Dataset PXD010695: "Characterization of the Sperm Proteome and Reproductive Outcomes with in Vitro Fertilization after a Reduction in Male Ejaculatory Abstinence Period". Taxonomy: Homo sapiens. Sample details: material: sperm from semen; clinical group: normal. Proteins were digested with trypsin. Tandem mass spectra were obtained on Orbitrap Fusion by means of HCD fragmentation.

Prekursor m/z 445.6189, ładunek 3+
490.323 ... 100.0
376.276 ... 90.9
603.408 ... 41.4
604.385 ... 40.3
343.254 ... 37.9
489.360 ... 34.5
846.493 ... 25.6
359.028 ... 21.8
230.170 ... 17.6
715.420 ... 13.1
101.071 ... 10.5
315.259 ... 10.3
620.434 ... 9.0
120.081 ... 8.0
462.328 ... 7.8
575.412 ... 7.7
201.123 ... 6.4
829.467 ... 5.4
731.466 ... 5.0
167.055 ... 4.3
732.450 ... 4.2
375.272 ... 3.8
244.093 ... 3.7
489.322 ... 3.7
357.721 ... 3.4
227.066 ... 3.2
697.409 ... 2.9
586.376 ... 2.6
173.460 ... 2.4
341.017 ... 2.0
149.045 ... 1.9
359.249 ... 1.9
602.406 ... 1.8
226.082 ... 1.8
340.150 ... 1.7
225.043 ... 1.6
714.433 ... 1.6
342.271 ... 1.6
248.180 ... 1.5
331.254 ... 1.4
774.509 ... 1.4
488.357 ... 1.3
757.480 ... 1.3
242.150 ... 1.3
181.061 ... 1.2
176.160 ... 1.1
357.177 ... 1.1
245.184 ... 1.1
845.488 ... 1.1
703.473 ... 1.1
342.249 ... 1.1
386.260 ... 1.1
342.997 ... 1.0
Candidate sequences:
#1 (+229.16)-IFLQDIK(+229.16) 0.99
Modifications: a TMT 6/10/11-plex tag on the N-terminus and a TMT 6/10/11-plex tag on K7
Calculated mass: 1333.8375 Da
Precursor mass error: -2.0 ppm
Matched intensity: 85%
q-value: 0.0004
Organism: Homo sapiens
Observed mass: 1333.835 Da
Order taken from the database: none
Labelled peaks: immonium Q (101.071) | immonium F (120.081) | intact tag (230.170) | int. LQ (242.150) | int. QD (244.093) | y2^2 (245.184) | a1 (315.259) | b1 (343.254) | int. LQD (357.177) | y4-H2O^2 (357.721) | y1-NH3 (359.249) | y1 (376.276) | a2 (462.328) | y2 (489.360) | b2 (490.323) | a3 (575.412) | y3-H2O (586.376) | b3 (603.408) | y3 (604.385) | a4 (703.473) | b4-NH3 (714.433) | y4-NH3 (715.420) | b4 (731.466) | y4 (732.450) | b5-NH3 (829.467) | b5 (846.493)